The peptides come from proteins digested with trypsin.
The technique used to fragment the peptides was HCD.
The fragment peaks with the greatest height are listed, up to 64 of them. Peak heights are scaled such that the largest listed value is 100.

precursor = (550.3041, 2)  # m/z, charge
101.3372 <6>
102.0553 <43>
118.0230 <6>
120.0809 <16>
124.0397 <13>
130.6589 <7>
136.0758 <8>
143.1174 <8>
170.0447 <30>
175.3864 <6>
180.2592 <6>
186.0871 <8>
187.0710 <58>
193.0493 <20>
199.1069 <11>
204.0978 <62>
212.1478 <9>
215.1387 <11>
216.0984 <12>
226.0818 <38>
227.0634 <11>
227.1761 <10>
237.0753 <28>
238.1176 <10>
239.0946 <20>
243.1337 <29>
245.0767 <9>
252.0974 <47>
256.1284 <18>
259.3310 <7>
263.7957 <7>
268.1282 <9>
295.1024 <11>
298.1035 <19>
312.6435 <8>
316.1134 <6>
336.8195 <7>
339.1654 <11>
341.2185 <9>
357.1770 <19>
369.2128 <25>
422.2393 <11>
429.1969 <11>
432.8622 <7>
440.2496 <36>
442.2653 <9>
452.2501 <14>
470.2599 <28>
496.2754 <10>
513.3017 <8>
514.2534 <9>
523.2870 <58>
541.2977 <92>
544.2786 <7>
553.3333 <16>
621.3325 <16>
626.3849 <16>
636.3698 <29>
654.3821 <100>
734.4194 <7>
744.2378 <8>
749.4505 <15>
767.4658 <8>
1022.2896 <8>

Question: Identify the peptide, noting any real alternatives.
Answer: TPSALAILENA
Certainty: 99%

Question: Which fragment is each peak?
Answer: 102.06 [immonium E] | 186.09 [y2-18] | 187.07 [y2-17] | 199.11 [b2] | 204.10 [y2] | 215.14 [internal LE-28] | 227.18 [internal IL] | 238.12 [internal PSA-18] | 243.13 [internal LE] | 256.13 [internal PSA] | 268.13 [b3-18] | 316.11 [y3-17] | 339.17 [b4-18] | 357.18 [b4] | 369.21 [internal PSAL] | 429.20 [y4-17] | 440.25 [internal PSALA] | 442.27 [a5] | 452.25 [b5-18] | 470.26 [b5] | 513.30 [a6] | 523.29 [b6-18] | 541.30 [b6] | 553.33 [internal PSALAI] | 626.38 [a7] | 636.37 [b7-18] | 654.38 [b7] | 749.45 [b8-18] | 767.47 [b8]

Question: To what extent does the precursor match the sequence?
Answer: The theoretical m/z is 550.3033, which gives an error of +1.4 ppm.

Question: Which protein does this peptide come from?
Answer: Fructose-bisphosphate aldolase C (ALDOC, P09972), residues 158 to 168.